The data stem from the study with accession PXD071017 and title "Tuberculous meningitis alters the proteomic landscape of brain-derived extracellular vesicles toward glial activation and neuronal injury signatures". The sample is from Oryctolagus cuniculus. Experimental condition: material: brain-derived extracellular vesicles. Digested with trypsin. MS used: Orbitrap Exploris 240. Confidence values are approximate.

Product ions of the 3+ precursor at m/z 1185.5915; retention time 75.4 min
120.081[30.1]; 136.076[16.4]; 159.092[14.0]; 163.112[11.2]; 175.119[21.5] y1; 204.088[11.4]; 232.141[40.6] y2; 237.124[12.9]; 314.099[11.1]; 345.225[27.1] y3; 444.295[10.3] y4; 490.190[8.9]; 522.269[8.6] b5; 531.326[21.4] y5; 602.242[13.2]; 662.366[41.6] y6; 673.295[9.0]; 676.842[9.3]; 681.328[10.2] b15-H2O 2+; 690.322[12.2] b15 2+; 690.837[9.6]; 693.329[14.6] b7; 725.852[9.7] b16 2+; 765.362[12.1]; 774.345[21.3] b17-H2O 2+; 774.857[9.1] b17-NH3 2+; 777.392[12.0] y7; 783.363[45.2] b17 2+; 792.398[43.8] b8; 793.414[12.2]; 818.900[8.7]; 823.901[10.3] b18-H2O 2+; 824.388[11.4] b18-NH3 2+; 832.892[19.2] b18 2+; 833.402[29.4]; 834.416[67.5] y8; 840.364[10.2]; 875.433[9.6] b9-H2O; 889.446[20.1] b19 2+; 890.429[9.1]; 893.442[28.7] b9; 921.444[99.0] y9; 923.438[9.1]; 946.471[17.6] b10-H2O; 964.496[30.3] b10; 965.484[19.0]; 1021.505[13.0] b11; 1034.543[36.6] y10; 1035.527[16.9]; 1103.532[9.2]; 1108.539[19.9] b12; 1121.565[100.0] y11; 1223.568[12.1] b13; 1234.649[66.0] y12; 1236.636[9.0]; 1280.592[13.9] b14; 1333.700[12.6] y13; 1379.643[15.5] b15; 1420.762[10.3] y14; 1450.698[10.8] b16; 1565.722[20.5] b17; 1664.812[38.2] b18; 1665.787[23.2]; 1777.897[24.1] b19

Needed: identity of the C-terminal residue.
R (arginine).

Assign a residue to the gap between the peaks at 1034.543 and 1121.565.
The separation is 87.022, consistent with serine (S) at residue mass 87.032.

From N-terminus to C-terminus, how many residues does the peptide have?
The peptide has 36 residues.

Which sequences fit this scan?
HVGDLGNVTAGSN[+0.9840]GVADVLIEDSVISLSGDMSVIGR
Est. probability: 99%

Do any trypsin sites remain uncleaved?
There are none.

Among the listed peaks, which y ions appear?
y1, y2, y3, y4, y5, y6, y7, y8, y9, y10, y11, y12, y13 and y14.